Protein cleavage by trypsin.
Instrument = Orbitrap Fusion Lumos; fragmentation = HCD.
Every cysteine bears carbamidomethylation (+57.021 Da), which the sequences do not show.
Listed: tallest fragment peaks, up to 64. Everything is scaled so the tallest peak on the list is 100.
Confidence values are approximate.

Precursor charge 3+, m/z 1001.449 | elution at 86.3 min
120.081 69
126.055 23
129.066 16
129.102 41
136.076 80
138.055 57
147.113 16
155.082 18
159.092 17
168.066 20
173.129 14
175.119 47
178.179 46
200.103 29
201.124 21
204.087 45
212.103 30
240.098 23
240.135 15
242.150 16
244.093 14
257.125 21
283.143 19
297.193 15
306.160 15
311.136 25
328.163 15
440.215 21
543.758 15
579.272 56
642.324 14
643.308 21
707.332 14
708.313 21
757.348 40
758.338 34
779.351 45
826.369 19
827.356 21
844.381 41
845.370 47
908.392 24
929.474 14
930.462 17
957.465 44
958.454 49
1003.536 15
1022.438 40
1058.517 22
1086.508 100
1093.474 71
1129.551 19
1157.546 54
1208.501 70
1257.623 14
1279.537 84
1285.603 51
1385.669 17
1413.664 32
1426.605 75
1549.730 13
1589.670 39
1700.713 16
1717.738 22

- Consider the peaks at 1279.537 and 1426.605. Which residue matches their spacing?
  The spacing comes out at 147.068. That corresponds to phenylalanine (F), residue mass 147.068.

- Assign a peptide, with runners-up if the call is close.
  RQDLEDSLQ(+0.98)AQQYFADANEAQ(+0.98)SWMR [almost certain, 98%]

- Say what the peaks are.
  {"imm(F)": 120.08, "imm(Y)": 136.08, "imm(W)": 159.09, "int(SL-CO)": 173.13, "y1": 175.12, "int(AQ)": 200.10, "int(SL)": 201.12, "int(QD)": 244.09, "int(QQ)": 257.13, "y2": 306.16, "int(AQQ)": 328.16, "b9 2+": 543.76, "y4": 579.27, "b5": 642.32, "b11 2+": 643.31, "b12 2+": 707.33, "y5": 708.31, "b6": 757.35, "y6": 779.35, "b7-H2O": 826.37, "b7-NH3": 827.36, "b7": 844.38, "y7": 908.39, "a8": 929.47, "b8": 957.47, "y8": 1022.44, "a9": 1058.52, "b9": 1086.51, "y9": 1093.47, "a10": 1129.55, "b10": 1157.55, "y10": 1208.50, "y11": 1279.54, "b11": 1285.60, "a12": 1385.67, "b12": 1413.66, "y12": 1426.61, "y13": 1589.67, "y14-NH3": 1700.71, "y14": 1717.74}

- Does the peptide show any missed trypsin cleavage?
  1 missed, following R1.

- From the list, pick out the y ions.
  y1, y2, y4, y5, y6, y7, y8, y9, y10, y11, y12, y13 and y14.